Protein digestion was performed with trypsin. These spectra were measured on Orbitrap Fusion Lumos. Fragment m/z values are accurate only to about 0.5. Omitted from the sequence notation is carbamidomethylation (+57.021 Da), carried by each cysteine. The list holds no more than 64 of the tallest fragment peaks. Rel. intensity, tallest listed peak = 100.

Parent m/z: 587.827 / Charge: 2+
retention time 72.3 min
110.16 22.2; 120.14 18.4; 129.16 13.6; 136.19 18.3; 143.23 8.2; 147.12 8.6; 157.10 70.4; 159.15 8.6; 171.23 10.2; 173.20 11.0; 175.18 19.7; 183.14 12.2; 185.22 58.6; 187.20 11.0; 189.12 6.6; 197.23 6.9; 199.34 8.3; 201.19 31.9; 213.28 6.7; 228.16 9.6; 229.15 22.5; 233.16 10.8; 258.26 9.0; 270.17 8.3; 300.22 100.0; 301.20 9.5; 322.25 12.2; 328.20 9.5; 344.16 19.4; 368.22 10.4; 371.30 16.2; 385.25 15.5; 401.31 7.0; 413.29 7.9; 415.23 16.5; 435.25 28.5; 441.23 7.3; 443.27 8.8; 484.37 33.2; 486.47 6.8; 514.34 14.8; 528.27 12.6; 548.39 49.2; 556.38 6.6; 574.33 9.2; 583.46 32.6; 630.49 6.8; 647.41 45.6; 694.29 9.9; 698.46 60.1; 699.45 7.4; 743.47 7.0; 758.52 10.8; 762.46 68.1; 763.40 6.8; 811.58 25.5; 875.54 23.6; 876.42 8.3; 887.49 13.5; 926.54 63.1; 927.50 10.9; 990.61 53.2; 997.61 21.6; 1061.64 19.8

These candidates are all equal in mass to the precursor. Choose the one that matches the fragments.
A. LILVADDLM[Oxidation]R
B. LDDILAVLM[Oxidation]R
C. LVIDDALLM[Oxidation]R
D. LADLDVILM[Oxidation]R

LADLDVILM[Oxidation]R, option D.

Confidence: 99%
Peak annotations:
- y(1), 175.18
- y(2), 322.25
- y(3), 435.25
- y(4), 548.39
- y(5), 647.41
- y(6), 762.46
- y(7), 875.54
- y(8), 990.61
- y(9), 1061.64
- b(2), 185.22
- b(3), 300.22
- b(4), 413.29
- b(5), 528.27
- y(5)-NH3, 630.49
- a(2), 157.10
- a(4), 385.25
- y(6) M+1, 763.40
- y(7) M+1, 876.42